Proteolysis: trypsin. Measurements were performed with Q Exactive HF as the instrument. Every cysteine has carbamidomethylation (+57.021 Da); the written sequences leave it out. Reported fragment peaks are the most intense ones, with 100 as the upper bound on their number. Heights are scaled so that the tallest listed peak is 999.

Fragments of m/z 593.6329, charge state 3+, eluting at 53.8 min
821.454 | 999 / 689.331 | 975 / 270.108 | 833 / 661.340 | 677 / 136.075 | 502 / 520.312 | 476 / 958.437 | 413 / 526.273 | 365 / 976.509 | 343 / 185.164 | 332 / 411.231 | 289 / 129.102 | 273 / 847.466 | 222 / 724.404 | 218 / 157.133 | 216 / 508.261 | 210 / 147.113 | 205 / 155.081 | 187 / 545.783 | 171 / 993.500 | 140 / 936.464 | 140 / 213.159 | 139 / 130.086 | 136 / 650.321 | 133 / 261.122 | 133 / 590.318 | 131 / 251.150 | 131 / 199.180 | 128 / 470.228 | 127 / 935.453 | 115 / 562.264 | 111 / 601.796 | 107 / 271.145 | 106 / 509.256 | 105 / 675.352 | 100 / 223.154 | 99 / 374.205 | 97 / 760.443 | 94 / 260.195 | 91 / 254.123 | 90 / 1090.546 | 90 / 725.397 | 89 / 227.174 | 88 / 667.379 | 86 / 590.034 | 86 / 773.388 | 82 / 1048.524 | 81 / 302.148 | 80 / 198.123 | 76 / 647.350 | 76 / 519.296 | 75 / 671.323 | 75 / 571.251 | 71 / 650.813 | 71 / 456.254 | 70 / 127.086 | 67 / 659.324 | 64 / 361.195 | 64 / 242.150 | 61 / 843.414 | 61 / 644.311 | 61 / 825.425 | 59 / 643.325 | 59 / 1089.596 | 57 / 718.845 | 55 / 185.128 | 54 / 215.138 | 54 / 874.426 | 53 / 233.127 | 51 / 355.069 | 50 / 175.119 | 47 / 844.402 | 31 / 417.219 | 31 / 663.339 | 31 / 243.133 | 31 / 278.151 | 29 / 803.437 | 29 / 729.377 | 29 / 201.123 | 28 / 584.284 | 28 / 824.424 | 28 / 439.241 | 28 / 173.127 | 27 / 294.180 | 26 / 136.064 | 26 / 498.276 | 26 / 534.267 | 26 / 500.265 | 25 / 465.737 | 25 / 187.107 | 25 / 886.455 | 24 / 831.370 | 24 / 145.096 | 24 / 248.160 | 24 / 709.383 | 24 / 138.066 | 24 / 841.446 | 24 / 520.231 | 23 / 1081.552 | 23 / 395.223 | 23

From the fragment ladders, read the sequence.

The precursor is at m/z 593.6329, its charge is 3+, and its neutral mass is 1777.877 Da.

y series, reading in from the C-terminus, initial value water plus a proton (19.018):
y1 147.113: +128.095 = K
y2 260.195: +113.082 = L/I
y4 520.312: +260.117 = a gap, perhaps L/I + M(+15.99), or P + Y
y5 667.379: +147.067 = F
y6 724.404: +57.025 = G
y7 821.454: +97.050 = P
y8 936.464: +115.010 = D
y9 993.500: +57.036 = G
y10 1090.546: +97.046 = P
Spacing between the final y ion and MH+: 688.34 = residues left unassigned

The b-ion series, read from the N-terminus, with a start of 1.007 (one proton):
b? 439.241: +438.234 = residues left unassigned
b? 526.273: +87.032 = S
b? 689.331: +163.058 = Y
b? 843.414: +154.083 = a gap, perhaps G + P
b? 958.437: +115.023 = D

Partial sequence: [438.234 Da]SYPGDPGF[260.117 Da]LK. I and L are not distinguished.

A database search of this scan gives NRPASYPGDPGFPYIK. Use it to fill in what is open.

- NRPA: calculated 438.234, observed 438.234
- PY: calculated 260.116, observed 260.117
The whole peptide comes to 1777.879 Da, against 1777.877 measured.

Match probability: 99%
Interpreted peaks:
821.454  y(7)
689.331  b(6)
270.108  int(PGD)
661.340  a(6)
136.075  Imm-Y
520.312  y(4)
958.437  b(9)
526.273  b(5)
411.231  y(7)²⁺
129.102  y(1)-H2O
724.404  y(6)
508.261  b(5)-H2O
147.113  y(1)
155.081  int(PG)
545.783  y(10)²⁺
993.500  y(9)
936.464  y(8)
130.086  y(1)-NH3
261.122  int(YP)
562.264  int(PGFPY)
509.256  b(5)-NH3
675.352  int(PGFPYI)
374.205  int(PYI)
260.195  y(2)
254.123  b(2)-NH3
1090.546  y(10)
667.379  y(5)
302.148  int(PGF)
671.323  b(6)-H2O
571.251  int(PGDPGF)
127.086  int(PG-CO)
843.414  b(8)
233.127  int(YP-CO)
824.424  y(15)-NH3²⁺
439.241  b(4)
498.276  a(5)